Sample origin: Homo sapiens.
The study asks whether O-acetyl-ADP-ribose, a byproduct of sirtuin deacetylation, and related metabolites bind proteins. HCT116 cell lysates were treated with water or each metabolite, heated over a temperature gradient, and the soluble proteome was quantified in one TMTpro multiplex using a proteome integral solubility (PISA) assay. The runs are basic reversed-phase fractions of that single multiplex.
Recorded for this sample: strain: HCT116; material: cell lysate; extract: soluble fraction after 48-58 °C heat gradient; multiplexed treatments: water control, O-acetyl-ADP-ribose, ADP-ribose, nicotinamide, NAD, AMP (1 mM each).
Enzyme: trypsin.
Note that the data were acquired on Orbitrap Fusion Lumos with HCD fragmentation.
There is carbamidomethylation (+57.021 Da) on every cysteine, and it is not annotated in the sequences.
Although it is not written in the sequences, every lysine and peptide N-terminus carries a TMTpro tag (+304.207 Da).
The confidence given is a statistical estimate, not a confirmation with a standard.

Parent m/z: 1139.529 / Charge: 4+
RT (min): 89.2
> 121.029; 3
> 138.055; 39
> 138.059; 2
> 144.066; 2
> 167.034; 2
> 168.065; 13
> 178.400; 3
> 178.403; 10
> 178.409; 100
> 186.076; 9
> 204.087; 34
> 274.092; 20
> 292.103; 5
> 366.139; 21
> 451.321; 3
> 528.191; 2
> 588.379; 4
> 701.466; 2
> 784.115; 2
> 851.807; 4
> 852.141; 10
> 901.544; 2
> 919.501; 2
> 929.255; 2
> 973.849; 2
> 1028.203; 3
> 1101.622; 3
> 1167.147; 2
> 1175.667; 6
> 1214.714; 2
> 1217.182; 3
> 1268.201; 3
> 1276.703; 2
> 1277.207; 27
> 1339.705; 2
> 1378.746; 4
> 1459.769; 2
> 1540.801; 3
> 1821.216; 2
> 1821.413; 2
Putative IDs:
1. GLGFN[Glycan:HexNAc4Hex5NeuAc2]LTELAEAEIHK (strong, 90%)
Modifications: an N-glycan of composition HexNAc4Hex5NeuAc2 on N5; Matched intensity: 61%; Species: Bos taurus; Neutral mass: 4554.087 Da
Fragment ions:
  138.055 ox HexNAc fragment
  144.066 ox HexNAc fragment
  168.065 ox HexNAc-2H2O
  186.076 ox HexNAc-H2O
  204.087 ox HexNAc
  274.092 ox NeuAc-H2O
  292.103 ox NeuAc
  366.139 ox HexHexNAc
  451.321 y1
  528.191 ox Hex2HexNAc
  588.379 y2
  701.466 y3
  784.115 Y0+++
  851.807 Y1+++
  852.141 Y1+++ 13C
  901.544 y5
  919.501 Y2+++
  1101.622 y7
  1175.667 Y0++
  1214.714 y8
  1277.207 Y1++
  1378.746 Y2++
  1459.769 Y3++
  1540.801 Y4++